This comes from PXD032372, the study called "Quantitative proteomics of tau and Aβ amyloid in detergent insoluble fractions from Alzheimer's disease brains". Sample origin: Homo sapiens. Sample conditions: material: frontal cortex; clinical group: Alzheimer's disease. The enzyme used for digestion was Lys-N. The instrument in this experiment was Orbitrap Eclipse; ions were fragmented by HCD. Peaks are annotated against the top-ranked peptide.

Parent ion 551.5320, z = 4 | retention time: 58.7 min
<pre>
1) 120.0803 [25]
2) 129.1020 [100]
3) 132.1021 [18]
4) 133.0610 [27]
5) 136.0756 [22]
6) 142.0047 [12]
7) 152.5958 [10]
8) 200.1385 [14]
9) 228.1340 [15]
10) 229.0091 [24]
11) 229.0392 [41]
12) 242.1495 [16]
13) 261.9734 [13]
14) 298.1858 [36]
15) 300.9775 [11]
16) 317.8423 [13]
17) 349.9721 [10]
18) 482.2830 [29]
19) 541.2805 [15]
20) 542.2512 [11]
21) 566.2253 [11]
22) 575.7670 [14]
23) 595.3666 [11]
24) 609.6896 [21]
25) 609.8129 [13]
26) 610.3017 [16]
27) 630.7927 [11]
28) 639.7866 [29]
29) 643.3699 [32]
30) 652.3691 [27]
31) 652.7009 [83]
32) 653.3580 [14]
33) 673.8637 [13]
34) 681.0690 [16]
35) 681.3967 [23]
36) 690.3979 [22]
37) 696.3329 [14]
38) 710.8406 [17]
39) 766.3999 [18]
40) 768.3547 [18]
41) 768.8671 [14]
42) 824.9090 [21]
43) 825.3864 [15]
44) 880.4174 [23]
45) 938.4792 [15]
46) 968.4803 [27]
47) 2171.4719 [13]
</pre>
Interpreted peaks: {"y1 +L": 132.1021, "y3 +H[+57.0215]R": 482.2830, "y4 +I": 595.3666, "y4++": 298.1858, "y7 +EED": 968.4803, "y8++ +L": 541.2805, "y9++ +H": 609.8129, "y11++ +SD": 710.8406, "y12++ +D": 768.3547, "y13++ +L": 824.9090, "y15++ +VQ": 938.4792, "b2 +KA": 200.1385, "y14-NH3++": 880.4174, "b7-NH3": 766.3999}
ID: KAQVQLDSDHLEEDIH[+57.0215]RL (confidence 70%)
Measured neutral mass: 2202.099 Da